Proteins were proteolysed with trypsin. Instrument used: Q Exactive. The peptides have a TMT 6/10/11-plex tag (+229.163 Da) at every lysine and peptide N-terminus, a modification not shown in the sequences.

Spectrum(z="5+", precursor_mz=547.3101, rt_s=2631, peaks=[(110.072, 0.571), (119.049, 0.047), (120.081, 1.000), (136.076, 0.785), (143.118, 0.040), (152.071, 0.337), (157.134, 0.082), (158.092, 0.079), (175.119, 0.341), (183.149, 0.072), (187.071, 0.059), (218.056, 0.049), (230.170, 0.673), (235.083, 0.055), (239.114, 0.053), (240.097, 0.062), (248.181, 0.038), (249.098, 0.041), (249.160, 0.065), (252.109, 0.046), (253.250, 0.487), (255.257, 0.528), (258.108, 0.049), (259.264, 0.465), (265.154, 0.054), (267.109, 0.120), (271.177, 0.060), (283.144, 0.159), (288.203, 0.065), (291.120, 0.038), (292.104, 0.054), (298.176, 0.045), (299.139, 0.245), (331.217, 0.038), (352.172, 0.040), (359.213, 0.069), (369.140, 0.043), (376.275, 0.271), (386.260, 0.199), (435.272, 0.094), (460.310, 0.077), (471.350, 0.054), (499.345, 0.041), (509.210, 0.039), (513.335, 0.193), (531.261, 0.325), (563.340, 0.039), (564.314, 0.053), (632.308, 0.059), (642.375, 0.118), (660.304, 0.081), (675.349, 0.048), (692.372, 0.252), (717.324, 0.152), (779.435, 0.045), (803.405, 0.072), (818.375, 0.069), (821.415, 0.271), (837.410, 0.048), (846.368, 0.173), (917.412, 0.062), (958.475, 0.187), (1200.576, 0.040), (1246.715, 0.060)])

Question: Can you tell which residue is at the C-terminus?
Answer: Lysine (K)

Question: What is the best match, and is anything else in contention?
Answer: EGDEGEAVIKPLSVAHEHK
Match probability: 99%

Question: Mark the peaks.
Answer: immonium H = 110.072, cleaved tag = 230.170, internal GEA-H2O = 240.097, internal GEA = 258.108, internal PLS = 298.176, a1 = 331.217, b1 = 359.213, y1 = 376.275, y2 = 513.335, b3 = 531.261, a4 = 632.308, y3 = 642.375, b4 = 660.304, b5 = 717.324, y4 = 779.435, a6 = 818.375, b6 = 846.368, b7 = 917.412, y9 = 1246.715

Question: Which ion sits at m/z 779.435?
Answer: You are looking at y4 at m/z 779.435, which corresponds to the last 4 residues (HEHK), charge 1+.

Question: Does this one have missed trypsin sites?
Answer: None.